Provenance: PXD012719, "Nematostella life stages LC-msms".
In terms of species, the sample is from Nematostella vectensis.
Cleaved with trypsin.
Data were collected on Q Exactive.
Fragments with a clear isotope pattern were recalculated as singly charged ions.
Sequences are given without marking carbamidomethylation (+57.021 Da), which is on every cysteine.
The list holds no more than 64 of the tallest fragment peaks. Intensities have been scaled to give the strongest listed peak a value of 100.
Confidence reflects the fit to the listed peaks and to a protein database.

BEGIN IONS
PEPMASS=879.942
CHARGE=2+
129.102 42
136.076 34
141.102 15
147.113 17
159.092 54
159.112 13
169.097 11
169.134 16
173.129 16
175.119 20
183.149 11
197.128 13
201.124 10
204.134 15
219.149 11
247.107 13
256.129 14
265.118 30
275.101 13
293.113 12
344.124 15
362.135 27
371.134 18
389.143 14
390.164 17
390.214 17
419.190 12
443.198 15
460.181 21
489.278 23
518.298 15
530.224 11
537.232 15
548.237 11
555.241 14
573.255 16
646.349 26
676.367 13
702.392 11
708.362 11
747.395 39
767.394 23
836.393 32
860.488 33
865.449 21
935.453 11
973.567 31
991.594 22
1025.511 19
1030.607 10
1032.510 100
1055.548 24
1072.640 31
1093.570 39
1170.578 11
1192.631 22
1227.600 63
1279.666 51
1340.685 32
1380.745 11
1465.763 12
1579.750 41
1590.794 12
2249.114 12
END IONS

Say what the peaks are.
imm Y: 136.076
a_2: 141.102
b_2: 169.097
y_1: 175.119
b_3: 256.129
b_4: 419.190
y_6: 708.362
y_9: 1055.548
y_10: 1170.578
y_11: 1227.600
y_12: 1340.685

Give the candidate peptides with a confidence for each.
APSYLGDFSISGEFLR 0.99